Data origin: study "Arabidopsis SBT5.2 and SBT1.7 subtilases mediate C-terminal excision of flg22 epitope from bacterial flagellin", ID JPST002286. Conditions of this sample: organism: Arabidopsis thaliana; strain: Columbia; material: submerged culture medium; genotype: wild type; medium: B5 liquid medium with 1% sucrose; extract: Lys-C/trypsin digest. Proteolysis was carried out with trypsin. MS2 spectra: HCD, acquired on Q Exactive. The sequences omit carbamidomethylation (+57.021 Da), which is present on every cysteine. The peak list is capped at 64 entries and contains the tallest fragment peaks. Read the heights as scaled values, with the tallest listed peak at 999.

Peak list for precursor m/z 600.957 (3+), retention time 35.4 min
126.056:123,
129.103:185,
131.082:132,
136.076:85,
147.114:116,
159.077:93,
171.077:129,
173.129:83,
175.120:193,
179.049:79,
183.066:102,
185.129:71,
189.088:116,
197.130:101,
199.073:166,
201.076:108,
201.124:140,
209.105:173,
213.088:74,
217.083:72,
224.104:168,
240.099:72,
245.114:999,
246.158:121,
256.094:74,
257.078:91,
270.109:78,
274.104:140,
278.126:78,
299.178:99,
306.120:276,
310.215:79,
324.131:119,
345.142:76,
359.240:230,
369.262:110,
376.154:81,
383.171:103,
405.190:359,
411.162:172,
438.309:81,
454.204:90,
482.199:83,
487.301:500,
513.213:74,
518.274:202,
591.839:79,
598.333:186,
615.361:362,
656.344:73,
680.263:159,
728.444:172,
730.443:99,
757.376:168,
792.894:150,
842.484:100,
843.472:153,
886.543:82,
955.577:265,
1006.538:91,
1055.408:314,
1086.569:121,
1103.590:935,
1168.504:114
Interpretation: ESASDAHPYDIQQLAR 99%
PTMs: none | Chemical formula: C76H117N23O28 | Bonds covered: 12 of 15 | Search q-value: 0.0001 | Neutral mass: 1799.849 Da | Order not shown by the fragments: E1-S2, S4-D5, A6-H7
Identified fragments: [(175.120, "y1"), (246.158, "y2"), (359.240, "y3"), (487.301, "y4"), (615.361, "y5"), (728.444, "y6"), (843.472, "y7"), (1006.538, "y8"), (1103.590, "y9"), (656.344, "y11^2"), (757.376, "y13^2"), (792.894, "y14^2"), (217.083, "b2"), (598.333, "y5-17"), (1086.569, "y9-17"), (199.073, "b2-18"), (270.109, "b3-18"), (680.263, "b7-18"), (1055.408, "b10-18"), (1168.504, "b11-18"), (189.088, "a2"), (131.082, "internal-SA-28"), (159.077, "internal-SA"), (185.129, "internal-LA"), (209.105, "internal-AH"), (256.094, "internal-ASD-18"), (274.104, "internal-ASD"), (324.131, "internal-DAH"), (345.142, "internal-ASDA"), (376.154, "internal-PYD"), (411.162, "internal-SDAH"), (513.213, "internal-HPYD"), (136.076, "Y immonium")]